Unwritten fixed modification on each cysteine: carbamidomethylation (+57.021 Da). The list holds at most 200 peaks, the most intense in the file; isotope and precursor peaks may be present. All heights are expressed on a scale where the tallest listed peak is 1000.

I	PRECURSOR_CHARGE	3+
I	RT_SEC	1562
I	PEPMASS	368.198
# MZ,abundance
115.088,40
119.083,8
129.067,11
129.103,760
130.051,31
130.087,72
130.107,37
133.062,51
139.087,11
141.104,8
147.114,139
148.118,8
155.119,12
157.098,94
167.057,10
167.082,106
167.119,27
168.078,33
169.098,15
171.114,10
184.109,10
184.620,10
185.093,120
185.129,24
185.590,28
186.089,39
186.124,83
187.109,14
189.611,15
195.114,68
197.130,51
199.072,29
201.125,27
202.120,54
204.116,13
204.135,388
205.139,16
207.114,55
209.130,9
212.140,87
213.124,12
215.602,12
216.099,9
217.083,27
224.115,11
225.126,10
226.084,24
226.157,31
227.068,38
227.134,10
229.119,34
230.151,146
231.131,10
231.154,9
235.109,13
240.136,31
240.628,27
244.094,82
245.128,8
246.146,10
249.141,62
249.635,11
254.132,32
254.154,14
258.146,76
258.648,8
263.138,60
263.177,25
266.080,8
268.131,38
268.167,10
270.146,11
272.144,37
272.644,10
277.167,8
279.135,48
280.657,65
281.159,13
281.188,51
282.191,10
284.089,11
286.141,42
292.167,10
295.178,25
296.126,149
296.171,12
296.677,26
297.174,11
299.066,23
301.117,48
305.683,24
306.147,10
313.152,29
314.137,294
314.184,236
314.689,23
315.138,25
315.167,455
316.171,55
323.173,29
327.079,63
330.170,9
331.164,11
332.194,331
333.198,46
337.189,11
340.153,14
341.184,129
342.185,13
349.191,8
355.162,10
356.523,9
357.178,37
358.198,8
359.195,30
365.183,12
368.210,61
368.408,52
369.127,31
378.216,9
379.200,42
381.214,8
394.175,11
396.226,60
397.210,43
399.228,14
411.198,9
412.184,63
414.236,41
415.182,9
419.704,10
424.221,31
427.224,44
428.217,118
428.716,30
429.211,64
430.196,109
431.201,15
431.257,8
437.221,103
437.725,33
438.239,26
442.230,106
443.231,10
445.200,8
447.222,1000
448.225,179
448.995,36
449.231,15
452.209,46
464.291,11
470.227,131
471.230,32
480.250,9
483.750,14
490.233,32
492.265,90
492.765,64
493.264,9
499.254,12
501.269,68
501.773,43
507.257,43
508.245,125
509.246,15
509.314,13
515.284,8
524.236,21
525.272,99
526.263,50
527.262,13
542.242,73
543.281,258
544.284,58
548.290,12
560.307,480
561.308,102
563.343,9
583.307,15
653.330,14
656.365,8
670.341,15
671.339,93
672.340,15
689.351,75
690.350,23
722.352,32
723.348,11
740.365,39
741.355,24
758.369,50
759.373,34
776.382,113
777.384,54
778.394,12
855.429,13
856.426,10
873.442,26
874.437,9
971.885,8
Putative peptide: TKPSELDQGK - almost certain
Mods: none
Formula: C46H79N13O18
Theoretical neutral mass: 1101.5666 Da
Neutral mass: 1101.572 Da
Matched peaks:
y1	147.114
y2	204.135
y3	332.194
y4	447.222
y4^2	224.115
y5	560.307
y5^2	280.657
y6	689.351
y7	776.382
y8	873.442
y8^2	437.221
y9^2	501.269
b2	230.151
b4	414.236
b5	543.281
b5^2	272.144
b6	656.365
y1-H2O	129.103
y1-NH3	130.087
y2-H2O	186.124
y2-NH3	187.109
y3-H2O	314.184
y3-NH3	315.167
y4-H2O	429.211
y4-NH3	430.196
y4-NH3^2	215.602
y6-H2O	671.339
y7-H2O	758.369
y8-H2O	855.429
y8-H2O^2	428.217
y9-H2O^2	492.265
b2-H2O	212.140
b2-NH3	213.124
b4-H2O	396.226
b4-NH3	397.210
b5-H2O	525.272
b5-H2O^2	263.138
b9-NH3^2	470.227
a5	515.284
internal PS-CO	157.098
internal PS-H2O	167.082
internal PS	185.093
internal QG	186.089
internal SE-H2O	199.072
internal LD-CO	201.125
internal DQ-CO	216.099
internal SE	217.083
internal KP	226.157
internal LD	229.119
internal DQ	244.094
internal PSE-H2O	296.126
internal DQG	301.117
internal PSE	314.137
internal SEL	330.170
internal LDQ	357.178
internal PSEL	427.224
internal KPSE	442.230
y1-H2O+i	130.107
y1+i	148.118
y2+i	205.139
b2+i	231.154
b5^2+i	272.644
y5^2+i	281.159
internal PSE+i	315.138
y3-NH3+i	316.171
y3+i	333.198
y8-H2O^2+i	428.716
y4-NH3+i	431.201
y8^2+i	437.725
internal KPSE+i	443.231
y4+i	448.225
y4+2i	449.231
y9-H2O^2+i	492.765
y9-H2O^2+2i	493.264
y9^2+i	501.773
b5+i	544.284
y5+i	561.308
y6-H2O+i	672.340
y6+i	690.350
y7-H2O+i	759.373
y7+i	777.384
y7+2i	778.394
y8-H2O+i	856.426
y8+i	874.437

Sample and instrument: Sampled organism(s): Homo sapiens. The digesting enzyme was trypsin. For these spectra the fragmentation method was HCD.